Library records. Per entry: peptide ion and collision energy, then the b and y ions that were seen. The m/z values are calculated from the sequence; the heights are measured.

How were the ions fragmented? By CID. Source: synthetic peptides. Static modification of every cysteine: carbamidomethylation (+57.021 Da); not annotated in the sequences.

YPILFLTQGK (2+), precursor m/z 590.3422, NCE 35
mz=204.134 int=28 [y2]
mz=261.123 int=197 [b2]
mz=332.193 int=41 [y3]
mz=347.200 int=8 [y6²⁺]
mz=374.207 int=238 [b3]
mz=433.241 int=254 [y4]
mz=460.284 int=74 [y8²⁺]
mz=487.292 int=244 [b4]
mz=508.811 int=869 [y9²⁺]
mz=546.325 int=290 [y5]
mz=634.360 int=113 [b5]
mz=693.393 int=999 [y6]
mz=747.444 int=130 [b6]
mz=806.477 int=937 [y7]
mz=848.492 int=22 [b7]
mz=919.561 int=595 [y8]
mz=976.550 int=43 [b8]
mz=1016.614 int=136 [y9]
mz=1033.572 int=18 [b9]

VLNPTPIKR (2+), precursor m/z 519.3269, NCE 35
mz=175.119 int=51 [y1]
mz=213.160 int=140 [b2]
mz=257.179 int=12 [y4²⁺]
mz=303.214 int=20 [y2]
mz=307.703 int=33 [y5²⁺]
mz=327.203 int=134 [b3]
mz=356.229 int=61 [y6²⁺]
mz=413.251 int=999 [y7²⁺]
mz=416.298 int=16 [y3]
mz=424.255 int=13 [b4]
mz=432.271 int=19 [b8²⁺]
mz=469.793 int=185 [y8²⁺]
mz=513.351 int=131 [y4]
mz=525.303 int=4 [b5]
mz=614.398 int=40 [y5]
mz=622.356 int=5 [b6]
mz=711.451 int=749 [y6]
mz=735.440 int=26 [b7]
mz=825.494 int=224 [y7]
mz=863.535 int=20 [b8]
mz=938.578 int=2 [y8]

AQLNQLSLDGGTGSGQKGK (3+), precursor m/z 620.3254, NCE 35
mz=200.103 int=54 [b2]
mz=204.134 int=2 [y2]
mz=259.158 int=1 [y5²⁺]
mz=302.674 int=1 [y6²⁺]
mz=313.187 int=24 [b3]
mz=331.185 int=2 [y7²⁺]
mz=332.229 int=1 [y3]
mz=381.709 int=3 [y8²⁺]
mz=410.220 int=4 [y9²⁺]
mz=427.230 int=6 [b4]
mz=438.730 int=19 [y10²⁺]
mz=460.288 int=1 [y4]
mz=496.244 int=10 [y11²⁺]
mz=517.309 int=2 [y5]
mz=552.786 int=13 [y12²⁺]
mz=555.289 int=10 [b5]
mz=596.302 int=54 [y13²⁺]
mz=604.341 int=3 [y6]
mz=652.844 int=50 [y14²⁺]
mz=661.363 int=4 [y7]
mz=668.373 int=6 [b6]
mz=716.873 int=57 [y15²⁺]
mz=755.405 int=1 [b7]
mz=762.410 int=2 [y8]
mz=773.895 int=317 [y16²⁺]
mz=819.432 int=1 [y9]
mz=828.421 int=1 [b17²⁺]
mz=830.437 int=999 [y17²⁺]
mz=856.932 int=2 [b18²⁺]
mz=868.489 int=3 [b8]
mz=876.453 int=11 [y10]
mz=894.466 int=4 [y18²⁺]
mz=983.516 int=2 [b9]
mz=991.480 int=2 [y11]
mz=1040.537 int=1 [b10]
mz=1097.559 int=1 [b11]
mz=1104.564 int=1 [y12]
mz=1191.596 int=2 [y13]
mz=1198.606 int=1 [b12]
mz=1304.680 int=1 [y14]
mz=1527.740 int=1 [b16]

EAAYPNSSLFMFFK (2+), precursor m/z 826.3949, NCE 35
mz=272.124 int=44 [b3]
mz=294.181 int=23 [y2]
mz=435.187 int=96 [b4]
mz=441.250 int=42 [y3]
mz=532.240 int=5 [b5]
mz=560.778 int=1 [y9²⁺]
mz=572.290 int=40 [y4]
mz=609.305 int=390 [y10²⁺]
mz=646.283 int=8 [b6]
mz=690.836 int=187 [y11²⁺]
mz=719.359 int=45 [y5]
mz=726.355 int=46 [y12²⁺]
mz=733.315 int=7 [b7]
mz=761.874 int=3 [y13²⁺]
mz=820.347 int=1 [b8]
mz=832.443 int=7 [y6]
mz=919.475 int=32 [y7]
mz=933.431 int=12 [b9]
mz=1006.507 int=28 [y8]
mz=1080.500 int=13 [b10]
mz=1120.550 int=21 [y9]
mz=1211.540 int=18 [b11]
mz=1217.602 int=999 [y10]
mz=1358.609 int=20 [b12]
mz=1380.666 int=53 [y11]
mz=1451.703 int=11 [y12]
mz=1505.677 int=12 [b13]
mz=1522.740 int=1 [y13]

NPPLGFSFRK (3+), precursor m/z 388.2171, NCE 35
mz=147.113 int=5 [y1]
mz=212.103 int=98 [b2]
mz=225.645 int=3 [y3²⁺]
mz=269.161 int=9 [y4²⁺]
mz=303.214 int=6 [y2]
mz=309.156 int=11 [b3]
mz=342.695 int=6 [y5²⁺]
mz=371.206 int=75 [y6²⁺]
mz=422.240 int=3 [b4]
mz=427.748 int=64 [y7²⁺]
mz=450.282 int=11 [y3]
mz=476.274 int=999 [y8²⁺]
mz=479.261 int=4 [b5]
mz=524.801 int=445 [y9²⁺]
mz=537.314 int=7 [y4]
mz=626.330 int=3 [b6]
mz=684.383 int=1 [y5]
mz=713.362 int=1 [b7]
mz=741.404 int=5 [y6]
mz=854.488 int=1 [y7]
mz=860.430 int=1 [b8]

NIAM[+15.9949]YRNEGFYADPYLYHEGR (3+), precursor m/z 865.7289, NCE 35
mz=249.625 int=10 [y4²⁺]
mz=299.171 int=17 [b3]
mz=361.183 int=59 [y3]
mz=383.189 int=12 [b6²⁺]
mz=440.211 int=42 [b7²⁺]
mz=446.207 int=20 [b4]
mz=469.230 int=38 [y7²⁺]
mz=498.242 int=184 [y4]
mz=517.756 int=999 [y8²⁺]
mz=533.243 int=62 [b9²⁺]
mz=575.270 int=182 [y9²⁺]
mz=606.777 int=71 [b10²⁺]
mz=609.270 int=45 [b5]
mz=610.788 int=90 [y10²⁺]
mz=661.305 int=435 [y5]
mz=688.309 int=132 [b11²⁺]
mz=723.827 int=84 [b12²⁺]
mz=765.371 int=167 [b6]
mz=765.854 int=167 [y12²⁺]
mz=774.389 int=311 [y6]
mz=781.341 int=179 [b13²⁺]
mz=794.365 int=172 [y13²⁺]
mz=829.867 int=601 [b14²⁺]
mz=879.414 int=27 [b7]
mz=911.399 int=89 [b15²⁺]
mz=915.908 int=54 [y15²⁺]
mz=937.453 int=124 [y7]
mz=967.941 int=149 [b16²⁺]
mz=993.958 int=55 [y16²⁺]
mz=1008.457 int=127 [b8]
mz=1034.505 int=782 [y8]
mz=1049.472 int=67 [b17²⁺]
mz=1065.478 int=85 [b9]
mz=1075.490 int=31 [y17²⁺]
mz=1118.002 int=87 [b18²⁺]
mz=1149.008 int=85 [y18²⁺]
mz=1149.532 int=345 [y9]
mz=1182.523 int=96 [b19²⁺]
mz=1184.526 int=295 [y19²⁺]
mz=1211.034 int=32 [b20²⁺]
mz=1212.547 int=255 [b10]
mz=1220.569 int=212 [y10]
mz=1375.610 int=84 [b11]
mz=1383.633 int=54 [y11]
mz=1446.647 int=93 [b12]
mz=1530.701 int=17 [y12]
mz=1561.674 int=353 [b13]
mz=1587.723 int=11 [y13]
mz=1821.790 int=2 [b15]